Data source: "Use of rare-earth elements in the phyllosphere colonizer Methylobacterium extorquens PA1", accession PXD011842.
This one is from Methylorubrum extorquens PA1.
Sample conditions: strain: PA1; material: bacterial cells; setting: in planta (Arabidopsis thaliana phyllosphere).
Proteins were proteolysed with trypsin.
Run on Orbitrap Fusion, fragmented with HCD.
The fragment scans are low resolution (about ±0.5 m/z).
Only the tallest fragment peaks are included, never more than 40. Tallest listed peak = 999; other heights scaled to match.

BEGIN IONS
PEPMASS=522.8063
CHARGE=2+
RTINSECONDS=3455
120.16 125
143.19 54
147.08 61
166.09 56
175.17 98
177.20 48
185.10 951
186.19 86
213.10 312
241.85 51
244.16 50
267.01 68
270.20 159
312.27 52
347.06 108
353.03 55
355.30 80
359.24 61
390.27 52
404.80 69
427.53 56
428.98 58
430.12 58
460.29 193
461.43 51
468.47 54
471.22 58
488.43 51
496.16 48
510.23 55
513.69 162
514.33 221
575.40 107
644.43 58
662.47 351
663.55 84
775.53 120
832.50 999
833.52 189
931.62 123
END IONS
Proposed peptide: LVGLSDLATR
ID confidence: high
Could also be: none found
PTMs: none; Elemental formula: C45H81N13O15; Error: +0.5 ppm; Intensity explained: 73%; Cleavages seen: 8 of 9; Observed mass: 1043.598 Da; Order taken from the database: A8-T9
What each peak is:
- 175.17: y1+
- 185.10: a2+
- 213.10: b2+
- 270.20: b3+
- 347.06: y3+
- 355.30: a4+
- 460.29: y4+
- 461.43: y4+ M+1
- 513.69: prec-H2O++
- 575.40: y5+
- 644.43: y6-H2O+
- 662.47: y6+
- 663.55: y6+ M+1
- 775.53: y7+
- 832.50: y8+
- 833.52: y8+ M+1
- 931.62: y9+